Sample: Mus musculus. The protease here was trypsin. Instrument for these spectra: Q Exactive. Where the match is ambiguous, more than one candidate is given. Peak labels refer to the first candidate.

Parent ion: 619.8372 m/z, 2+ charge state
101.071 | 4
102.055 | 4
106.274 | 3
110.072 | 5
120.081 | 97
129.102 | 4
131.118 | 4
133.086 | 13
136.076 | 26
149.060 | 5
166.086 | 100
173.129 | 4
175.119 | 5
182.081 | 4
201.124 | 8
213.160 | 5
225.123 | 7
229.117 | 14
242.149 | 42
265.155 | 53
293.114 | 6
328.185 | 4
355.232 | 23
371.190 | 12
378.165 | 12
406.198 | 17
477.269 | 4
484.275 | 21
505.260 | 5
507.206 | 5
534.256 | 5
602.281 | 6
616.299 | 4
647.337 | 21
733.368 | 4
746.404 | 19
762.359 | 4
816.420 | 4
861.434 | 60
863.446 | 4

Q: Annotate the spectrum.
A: y1 at 166.086; imm F at 120.081; b7 at 861.434; y2 at 265.155; b2 at 242.149; imm Y at 136.076; b3 at 355.232; b4 at 484.275; b5 at 647.337; b6 at 746.404; int. LEY at 406.198; int. DI at 229.117; int. QLE at 371.190; int. YVD at 378.165; int. DI-CO at 201.124; b2-NH3 at 225.123; int. EY at 293.114; int. IV at 213.160; int. LEYV at 505.260; int. EYVD at 507.206; int. QLEY at 534.256; imm Q at 101.071; imm E at 102.055; int. VDI at 328.185

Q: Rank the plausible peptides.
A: LQLEYVDIVF (firm, 99%)

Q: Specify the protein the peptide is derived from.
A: Voltage-gated potassium channel subunit beta-3 (Kcnab3, P97382), residues 33 to 42.

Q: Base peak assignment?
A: The identity of the m/z 166.086 peak is y1: the last residue (F), charge 1+.

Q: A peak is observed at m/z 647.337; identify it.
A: What appears at m/z 647.337 is b5, namely the first 5 residues (LQLEY), charge 1+.

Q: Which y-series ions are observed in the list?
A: y1 and y2.